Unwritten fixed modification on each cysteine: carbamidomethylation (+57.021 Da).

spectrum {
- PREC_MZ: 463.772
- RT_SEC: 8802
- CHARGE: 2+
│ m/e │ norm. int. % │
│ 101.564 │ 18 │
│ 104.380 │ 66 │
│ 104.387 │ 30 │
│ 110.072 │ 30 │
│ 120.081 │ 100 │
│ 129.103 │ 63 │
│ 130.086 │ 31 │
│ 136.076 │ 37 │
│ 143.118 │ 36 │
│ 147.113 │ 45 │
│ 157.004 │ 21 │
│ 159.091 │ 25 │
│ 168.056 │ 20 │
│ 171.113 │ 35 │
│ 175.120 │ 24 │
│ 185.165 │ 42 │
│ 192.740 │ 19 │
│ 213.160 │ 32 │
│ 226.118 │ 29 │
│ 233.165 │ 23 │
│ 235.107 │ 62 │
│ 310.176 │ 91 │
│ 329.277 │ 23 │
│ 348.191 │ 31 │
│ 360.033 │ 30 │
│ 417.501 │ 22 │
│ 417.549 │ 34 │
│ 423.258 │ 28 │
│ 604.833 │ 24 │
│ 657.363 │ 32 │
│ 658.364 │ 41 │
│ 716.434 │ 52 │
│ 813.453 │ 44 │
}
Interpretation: LGVSFIYK
Certainty: 0.99
Close rivals: n/a
PTMs: none; Backbone bonds with an ion: 6 of 7; From protein: 2-dehydro-3-deoxyphosphooctonate aldolase (kdsA, Q7WD73); Order not fixed by the main ion series: S4-F5
Ion assignments: Imm-F (120.081) | y2 (310.176) | y1-H2O (129.103) | y1 (147.113) | y7 (813.453) | Imm-Y (136.076) | a2 (143.118) | b2 (171.113) | y5 (657.363) | SFI internal (348.191) | y1-NH3 (130.086) | y3 (423.258)

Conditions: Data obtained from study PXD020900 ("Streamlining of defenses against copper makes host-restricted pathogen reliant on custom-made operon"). Species sampled: Bordetella bronchiseptica. Sample details: material: cells; medium: Stainer-Scholte medium. Digestion of the proteins employed trypsin. Spectra were acquired on Q Exactive.